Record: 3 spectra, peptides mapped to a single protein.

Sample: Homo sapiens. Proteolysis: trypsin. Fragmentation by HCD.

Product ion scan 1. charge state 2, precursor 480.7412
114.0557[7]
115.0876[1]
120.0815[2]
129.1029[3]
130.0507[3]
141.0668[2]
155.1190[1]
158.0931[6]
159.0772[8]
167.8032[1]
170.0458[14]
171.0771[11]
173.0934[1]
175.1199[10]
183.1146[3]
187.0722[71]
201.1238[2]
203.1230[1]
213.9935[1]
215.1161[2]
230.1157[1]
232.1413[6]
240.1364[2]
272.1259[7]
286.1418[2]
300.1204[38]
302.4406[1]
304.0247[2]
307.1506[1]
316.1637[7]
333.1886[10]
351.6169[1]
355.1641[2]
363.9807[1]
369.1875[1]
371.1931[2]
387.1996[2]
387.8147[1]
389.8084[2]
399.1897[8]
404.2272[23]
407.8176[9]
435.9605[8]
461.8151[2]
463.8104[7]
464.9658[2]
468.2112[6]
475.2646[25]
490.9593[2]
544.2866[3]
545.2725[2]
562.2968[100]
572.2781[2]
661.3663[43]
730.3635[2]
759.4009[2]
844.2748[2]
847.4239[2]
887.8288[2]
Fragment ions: {"y1": 175.12, "y2": 232.14, "y3": 333.19, "y4": 404.23, "y5": 475.26, "y6": 562.30, "y7": 661.37, "y9": 847.42, "b1": 114.06, "b2": 171.08, "b3": 300.12, "b4": 399.19, "y1-NH3": 158.09, "y2-NH3": 215.12, "y3-NH3": 316.16, "y4-NH3": 387.20, "y6-H2O": 544.29, "y6-NH3": 545.27, "b5-H2O": 468.21, "a3": 272.13, "a4": 371.19, "internal SA-H2O": 141.07, "internal SA": 159.08, "internal AT": 173.09, "internal GE": 187.07, "internal SAA": 230.12, "internal GEV": 286.14}
Top hit: [Acetyl]-AGEVSAATGR - confident

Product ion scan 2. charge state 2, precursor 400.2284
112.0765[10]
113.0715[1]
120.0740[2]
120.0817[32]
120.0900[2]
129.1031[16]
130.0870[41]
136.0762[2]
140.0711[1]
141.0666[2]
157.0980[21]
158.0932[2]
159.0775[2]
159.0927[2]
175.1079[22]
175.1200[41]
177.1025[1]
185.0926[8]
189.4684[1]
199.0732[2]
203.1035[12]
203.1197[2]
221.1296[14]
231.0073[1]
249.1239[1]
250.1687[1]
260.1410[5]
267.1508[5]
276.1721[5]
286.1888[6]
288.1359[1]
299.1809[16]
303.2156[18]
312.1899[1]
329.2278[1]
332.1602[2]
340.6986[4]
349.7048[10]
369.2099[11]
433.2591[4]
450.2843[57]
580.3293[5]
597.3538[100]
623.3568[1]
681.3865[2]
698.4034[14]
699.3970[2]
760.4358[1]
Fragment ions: {"y1": 175.12, "y2": 303.22, "y3": 450.28, "y4": 597.35, "y4++": 299.18, "y5": 698.40, "y5++": 349.70, "b2": 203.10, "y1-NH3": 158.09, "y2-NH3": 286.19, "y3-NH3": 433.26, "y4-NH3": 580.33, "y5-H2O++": 340.70, "b2-H2O": 185.09, "b3-H2O": 332.16, "a2": 175.11, "internal TF-CO": 221.13, "internal TF": 249.12, "internal FK": 276.17, "immonium F": 120.08}
Top hit: TTFFKR - confident

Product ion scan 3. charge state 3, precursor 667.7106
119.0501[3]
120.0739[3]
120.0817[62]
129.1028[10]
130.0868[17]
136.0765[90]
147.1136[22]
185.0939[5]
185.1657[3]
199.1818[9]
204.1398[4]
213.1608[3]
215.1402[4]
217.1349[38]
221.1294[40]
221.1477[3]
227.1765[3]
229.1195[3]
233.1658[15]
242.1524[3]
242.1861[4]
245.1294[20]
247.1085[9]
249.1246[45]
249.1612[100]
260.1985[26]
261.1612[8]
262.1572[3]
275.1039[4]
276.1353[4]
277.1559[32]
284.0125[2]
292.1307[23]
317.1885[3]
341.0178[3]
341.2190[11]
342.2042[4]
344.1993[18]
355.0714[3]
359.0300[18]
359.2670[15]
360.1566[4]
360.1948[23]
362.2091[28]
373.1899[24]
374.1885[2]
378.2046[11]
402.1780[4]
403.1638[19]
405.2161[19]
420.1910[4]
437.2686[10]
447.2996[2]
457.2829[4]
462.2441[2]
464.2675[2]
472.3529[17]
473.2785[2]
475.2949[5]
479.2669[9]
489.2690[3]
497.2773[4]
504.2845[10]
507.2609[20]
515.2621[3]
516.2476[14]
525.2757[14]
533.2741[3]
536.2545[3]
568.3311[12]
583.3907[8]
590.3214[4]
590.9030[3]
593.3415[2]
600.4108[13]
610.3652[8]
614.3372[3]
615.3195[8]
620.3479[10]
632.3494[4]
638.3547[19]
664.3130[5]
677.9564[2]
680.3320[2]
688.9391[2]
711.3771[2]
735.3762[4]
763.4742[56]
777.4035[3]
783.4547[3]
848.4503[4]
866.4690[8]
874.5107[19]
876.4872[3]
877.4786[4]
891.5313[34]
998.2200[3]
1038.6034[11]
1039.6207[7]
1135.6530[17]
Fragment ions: {"y1": 147.11, "y2": 260.20, "y3": 359.27, "y4": 472.35, "y5": 600.41, "y6": 763.47, "y7": 891.53, "y8": 1038.60, "y9": 1135.65, "y9++": 568.33, "b2": 277.16, "b3": 378.20, "b4": 525.28, "b5": 638.35, "b7": 866.47, "y1-H2O": 129.10, "y1-NH3": 130.09, "y2-H2O": 242.19, "y7-NH3": 874.51, "b3-H2O": 360.19, "b4-H2O": 507.26, "b5-H2O": 620.35, "a2": 249.16, "a4": 497.28, "a5": 610.37, "internal LV-CO": 185.17, "internal IL-CO": 199.18, "internal LV": 213.16, "internal IT": 215.14, "internal PF-CO": 217.13, "internal TF-CO": 221.13, "internal IL": 227.18, "internal LD": 229.12, "internal FI-CO": 233.17, "internal QL": 242.15, "internal PF": 245.13, "internal TF": 249.12, "internal FI": 261.16, "internal FQ": 276.14, "internal QY": 292.13, "internal QLV": 341.22, "internal ILD": 342.20, "internal ITF-H2O": 344.20, "internal DPF": 360.16, "internal ITF": 362.21, "internal PFQ": 373.19, "internal YQL": 405.22, "internal QYQ": 420.19, "internal ITFI": 475.29, "internal YQLV": 504.28, "internal QYQL": 533.27, "internal PFQY": 536.25, "internal PFQYQ": 664.31, "immonium F": 120.08, "immonium Y": 136.08}
Top hit: YITFILDPFQYQLVIK - confident

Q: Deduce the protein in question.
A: Cytochrome P450 7B1 (CYP7B1, O75881).

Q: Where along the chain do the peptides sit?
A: AGEVSAATGR (2-11), YITFILDPFQYQLVIK (89-104), TTFFKR (426-431).

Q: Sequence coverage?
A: 32/506 residues (6%).